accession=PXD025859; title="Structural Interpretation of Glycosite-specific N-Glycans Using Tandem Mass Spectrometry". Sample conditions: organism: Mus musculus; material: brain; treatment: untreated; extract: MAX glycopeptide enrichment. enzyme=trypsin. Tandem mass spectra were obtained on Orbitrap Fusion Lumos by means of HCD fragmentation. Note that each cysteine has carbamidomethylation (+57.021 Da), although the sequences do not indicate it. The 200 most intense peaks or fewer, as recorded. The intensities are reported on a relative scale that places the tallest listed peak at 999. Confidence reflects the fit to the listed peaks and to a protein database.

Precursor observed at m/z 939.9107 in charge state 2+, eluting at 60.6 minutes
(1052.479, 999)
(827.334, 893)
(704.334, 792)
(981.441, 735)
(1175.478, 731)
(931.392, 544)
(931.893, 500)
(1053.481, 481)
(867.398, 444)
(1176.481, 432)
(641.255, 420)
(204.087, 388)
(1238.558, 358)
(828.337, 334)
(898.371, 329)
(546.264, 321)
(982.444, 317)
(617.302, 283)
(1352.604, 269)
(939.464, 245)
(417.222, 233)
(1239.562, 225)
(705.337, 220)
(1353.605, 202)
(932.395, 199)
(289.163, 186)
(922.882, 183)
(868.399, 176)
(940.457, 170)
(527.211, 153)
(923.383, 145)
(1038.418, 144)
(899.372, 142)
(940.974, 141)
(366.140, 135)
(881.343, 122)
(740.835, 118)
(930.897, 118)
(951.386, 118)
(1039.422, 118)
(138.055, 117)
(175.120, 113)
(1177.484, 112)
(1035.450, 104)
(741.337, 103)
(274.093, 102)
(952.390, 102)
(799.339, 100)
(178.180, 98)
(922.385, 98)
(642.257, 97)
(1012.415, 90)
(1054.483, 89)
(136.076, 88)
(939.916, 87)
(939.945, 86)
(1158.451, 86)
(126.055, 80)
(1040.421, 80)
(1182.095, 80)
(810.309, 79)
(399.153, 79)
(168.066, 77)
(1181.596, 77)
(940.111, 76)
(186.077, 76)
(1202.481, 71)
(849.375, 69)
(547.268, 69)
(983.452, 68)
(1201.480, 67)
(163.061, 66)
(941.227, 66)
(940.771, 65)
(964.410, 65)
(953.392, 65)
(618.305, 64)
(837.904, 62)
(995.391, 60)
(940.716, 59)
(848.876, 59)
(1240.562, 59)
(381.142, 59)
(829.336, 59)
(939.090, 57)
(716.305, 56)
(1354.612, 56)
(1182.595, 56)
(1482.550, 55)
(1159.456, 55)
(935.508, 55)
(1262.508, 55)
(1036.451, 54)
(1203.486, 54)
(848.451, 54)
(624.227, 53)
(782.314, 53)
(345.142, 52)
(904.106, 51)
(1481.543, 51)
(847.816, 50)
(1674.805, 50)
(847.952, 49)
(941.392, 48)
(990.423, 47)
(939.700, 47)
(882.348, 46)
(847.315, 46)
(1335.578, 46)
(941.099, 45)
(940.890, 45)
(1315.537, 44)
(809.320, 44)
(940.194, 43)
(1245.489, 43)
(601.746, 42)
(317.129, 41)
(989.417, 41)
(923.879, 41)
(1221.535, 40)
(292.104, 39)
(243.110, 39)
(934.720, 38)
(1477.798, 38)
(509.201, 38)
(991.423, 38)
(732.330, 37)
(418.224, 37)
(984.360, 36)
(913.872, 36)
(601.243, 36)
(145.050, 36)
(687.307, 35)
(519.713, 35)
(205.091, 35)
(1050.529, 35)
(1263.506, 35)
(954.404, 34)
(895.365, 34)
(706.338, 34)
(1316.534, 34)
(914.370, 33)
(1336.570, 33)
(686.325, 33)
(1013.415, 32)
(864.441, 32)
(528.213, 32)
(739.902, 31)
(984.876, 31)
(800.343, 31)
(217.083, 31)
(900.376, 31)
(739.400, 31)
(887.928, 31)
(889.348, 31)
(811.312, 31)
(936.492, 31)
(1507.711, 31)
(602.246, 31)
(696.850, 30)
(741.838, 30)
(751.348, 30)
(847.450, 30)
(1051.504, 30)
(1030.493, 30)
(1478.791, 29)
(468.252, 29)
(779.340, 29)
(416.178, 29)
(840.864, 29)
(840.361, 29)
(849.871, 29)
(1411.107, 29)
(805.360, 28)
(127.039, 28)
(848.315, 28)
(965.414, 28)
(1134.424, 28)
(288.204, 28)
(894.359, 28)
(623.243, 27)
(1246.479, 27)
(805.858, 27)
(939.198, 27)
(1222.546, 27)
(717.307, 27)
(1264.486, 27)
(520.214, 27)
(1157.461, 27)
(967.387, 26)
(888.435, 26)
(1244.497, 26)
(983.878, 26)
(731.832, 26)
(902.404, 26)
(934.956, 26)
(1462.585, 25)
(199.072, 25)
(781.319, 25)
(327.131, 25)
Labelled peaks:
175.12 y(1)
289.16 y(2)
417.22 y(3)
546.26 y(4)
617.30 y(5)
704.33 y(6)
867.40 y(7)
981.44 y(8)
1052.48 y(9)
1238.56 y(10)
1352.60 y(11)
740.84 y(12)++
805.36 y(13)++
848.88 y(14)++
399.15 b(4)
527.21 b(5)
641.26 b(6)
827.33 b(7)
898.37 b(8)
1012.42 b(9)
1175.48 b(10)
1262.51 b(11)
1462.59 b(13)
686.33 y(6)-H2O
687.31 y(6)-NH3
964.41 y(8)-NH3
1035.45 y(9)-NH3
1221.54 y(10)-NH3
1335.58 y(11)-NH3
731.83 y(12)-H2O++
840.36 y(14)-NH3++
381.14 b(4)-H2O
509.20 b(5)-H2O
623.24 b(6)-H2O
624.23 b(6)-NH3
809.32 b(7)-H2O
810.31 b(7)-NH3
881.34 b(8)-NH3
995.39 b(9)-NH3
1157.46 b(10)-H2O
1158.45 b(10)-NH3
1244.50 b(11)-H2O
1245.49 b(11)-NH3
1315.54 b(12)-H2O
799.34 a(7)
930.90 parent-H2O++
931.39 parent-NH3++
199.07 internal SE-H2O
217.08 internal SE
243.11 internal QN
327.13 internal SEQ-H2O
345.14 internal SEQ
416.18 internal ASEQ
136.08 imm. Y
418.22 y(3) 13C
528.21 b(5) 13C
547.27 y(4) 13C
618.31 y(5) 13C
642.26 b(6) 13C
705.34 y(6) 13C
706.34 y(6) 13C2
732.33 y(12)-H2O++ 13C
741.34 y(12)++ 13C
741.84 y(12)++ 13C2
800.34 a(7) 13C
805.86 y(13)++ 13C
811.31 b(7)-NH3 13C
828.34 b(7) 13C
829.34 b(7) 13C2
840.86 y(14)-NH3++ 13C
849.38 y(14)++ 13C
849.87 y(14)++ 13C2
868.40 y(7) 13C
882.35 b(8)-NH3 13C
899.37 b(8) 13C
900.38 b(8) 13C2
931.89 parent-NH3++ 13C
932.40 parent-NH3++ 13C2
965.41 y(8)-NH3 13C
982.44 y(8) 13C
983.45 y(8) 13C2
1013.42 b(9) 13C
1036.45 y(9)-NH3 13C
1053.48 y(9) 13C
1054.48 y(9) 13C2
1159.46 b(10)-NH3 13C
1176.48 b(10) 13C
1177.48 b(10) 13C2
1222.55 y(10)-NH3 13C
1239.56 y(10) 13C
1240.56 y(10) 13C2
1263.51 b(11) 13C
1316.53 b(12)-H2O 13C
1336.57 y(11)-NH3 13C
1353.61 y(11) 13C
1354.61 y(11) 13C2
Sequences that fit:
1. (pyro)-QASEQNWANYSAEQNR	99%
Calculated mass: 1877.7929 Da
Share of listed intensity explained: 70%
Bonds covered: 14 of 15
Precursor neutral mass: 1877.807 Da
Order not fixed by the main ion series: Q1-A2